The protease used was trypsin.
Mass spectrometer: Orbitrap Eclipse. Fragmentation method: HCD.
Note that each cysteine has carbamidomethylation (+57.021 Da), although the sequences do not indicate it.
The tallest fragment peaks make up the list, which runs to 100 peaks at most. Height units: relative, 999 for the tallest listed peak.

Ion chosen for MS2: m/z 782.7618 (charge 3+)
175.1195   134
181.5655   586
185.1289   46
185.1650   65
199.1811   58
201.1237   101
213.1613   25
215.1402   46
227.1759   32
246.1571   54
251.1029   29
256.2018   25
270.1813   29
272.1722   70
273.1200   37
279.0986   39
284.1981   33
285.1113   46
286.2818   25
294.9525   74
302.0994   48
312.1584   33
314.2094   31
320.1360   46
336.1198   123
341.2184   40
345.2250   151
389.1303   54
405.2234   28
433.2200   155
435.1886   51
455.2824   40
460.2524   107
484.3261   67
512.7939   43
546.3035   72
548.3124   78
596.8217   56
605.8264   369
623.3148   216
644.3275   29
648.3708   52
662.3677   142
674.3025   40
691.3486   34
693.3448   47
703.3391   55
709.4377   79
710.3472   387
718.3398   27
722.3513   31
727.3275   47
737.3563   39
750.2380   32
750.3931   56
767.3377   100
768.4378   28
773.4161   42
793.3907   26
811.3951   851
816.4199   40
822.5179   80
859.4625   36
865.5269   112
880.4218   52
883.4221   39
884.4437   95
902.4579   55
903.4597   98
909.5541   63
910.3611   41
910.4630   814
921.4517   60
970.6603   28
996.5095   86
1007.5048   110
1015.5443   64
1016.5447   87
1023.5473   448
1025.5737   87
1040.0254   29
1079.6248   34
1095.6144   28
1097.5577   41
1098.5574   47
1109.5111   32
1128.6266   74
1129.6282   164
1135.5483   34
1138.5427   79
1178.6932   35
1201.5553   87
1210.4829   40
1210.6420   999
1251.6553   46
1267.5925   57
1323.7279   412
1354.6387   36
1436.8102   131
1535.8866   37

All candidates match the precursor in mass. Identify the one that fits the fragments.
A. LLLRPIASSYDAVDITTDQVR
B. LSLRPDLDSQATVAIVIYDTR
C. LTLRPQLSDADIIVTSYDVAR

Answer: C, LTLRPQLSDADIIVTSYDVAR.

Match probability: 99%
Peak labels:
175.12	y1+
185.17	int(IV-CO)
199.18	int(II-CO)
201.12	int(LS)
213.16	int(IV)
215.14	b2+
227.18	int(II)
246.16	y2+
251.10	int(SY)
279.10	int(YD)
302.10	int(DAD)
312.16	y5++
314.21	int(IVT)
345.23	y3+
389.13	int(SDAD)
455.28	b8++
460.25	y4+
484.33	b4+
512.79	b9++
548.31	b10++
596.82	b11-H2O++
605.83	b11++
623.31	y5+
662.37	b12++
709.44	b6+
710.35	y6+
768.44	b14++
793.39	y7-H2O+
811.40	y7+
822.52	b7+
909.55	b8+
910.46	y8+
1023.55	y9+
1095.61	b10+
1210.64	b11+
1251.66	y11+
1323.73	b12+
1436.81	b13+
1535.89	b14+